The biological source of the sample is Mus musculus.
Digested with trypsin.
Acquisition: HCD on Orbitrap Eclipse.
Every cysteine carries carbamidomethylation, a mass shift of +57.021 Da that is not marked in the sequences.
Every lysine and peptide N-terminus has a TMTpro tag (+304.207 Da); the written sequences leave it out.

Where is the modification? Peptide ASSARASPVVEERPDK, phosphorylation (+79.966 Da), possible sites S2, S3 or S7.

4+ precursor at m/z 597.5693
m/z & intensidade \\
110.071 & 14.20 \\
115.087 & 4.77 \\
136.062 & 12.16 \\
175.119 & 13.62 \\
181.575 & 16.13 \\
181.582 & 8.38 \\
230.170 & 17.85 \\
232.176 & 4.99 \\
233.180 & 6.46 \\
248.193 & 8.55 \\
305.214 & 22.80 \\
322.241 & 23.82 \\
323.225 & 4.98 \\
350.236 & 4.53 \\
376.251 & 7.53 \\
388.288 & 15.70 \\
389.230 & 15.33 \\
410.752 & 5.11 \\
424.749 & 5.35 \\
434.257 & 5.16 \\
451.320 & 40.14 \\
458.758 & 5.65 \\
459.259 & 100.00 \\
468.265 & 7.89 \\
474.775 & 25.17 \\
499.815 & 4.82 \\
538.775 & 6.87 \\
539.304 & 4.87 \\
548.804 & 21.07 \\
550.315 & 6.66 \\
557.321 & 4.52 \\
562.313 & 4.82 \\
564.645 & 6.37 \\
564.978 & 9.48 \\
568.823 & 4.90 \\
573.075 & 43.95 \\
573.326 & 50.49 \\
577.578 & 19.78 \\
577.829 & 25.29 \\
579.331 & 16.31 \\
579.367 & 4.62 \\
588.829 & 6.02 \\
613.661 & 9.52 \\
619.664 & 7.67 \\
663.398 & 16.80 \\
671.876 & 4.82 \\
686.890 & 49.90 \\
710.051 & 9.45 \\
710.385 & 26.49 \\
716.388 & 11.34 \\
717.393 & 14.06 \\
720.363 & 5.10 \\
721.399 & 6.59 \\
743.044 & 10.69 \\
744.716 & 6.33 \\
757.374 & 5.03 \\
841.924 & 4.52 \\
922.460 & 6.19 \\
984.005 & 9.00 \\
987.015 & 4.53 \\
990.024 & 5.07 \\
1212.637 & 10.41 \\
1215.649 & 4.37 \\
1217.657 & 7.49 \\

Answer: S7 (ASSARAS[Phospho]PVVEERPDK). The signal assigned to b5²⁺ at 389.230, b6²⁺ at 424.749 and b3 at 550.315 is compatible with S7 and not with S3. Modification at S7 explains b5²⁺ at 389.230, b6²⁺ at 424.749 and b3 at 550.315; modification at S2 does not.

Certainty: confident, 99%
Fragment matches: 459.26 is b7-H3PO4²⁺, 573.33 is precursor-H3PO4⁴⁺ 13C, 686.89 is y9²⁺, 573.08 is precursor-H3PO4⁴⁺, 451.32 is y1, 710.39 is int. PVVEER, 474.78 is y5²⁺, 305.21 is whole tag, 663.40 is y3, 389.23 is b5²⁺, 376.25 is b1, 550.32 is b3, 721.40 is y10-H3PO4²⁺, 588.83 is y7²⁺, 424.75 is b6²⁺, 720.36 is b11²⁺, 557.32 is b9-H3PO4²⁺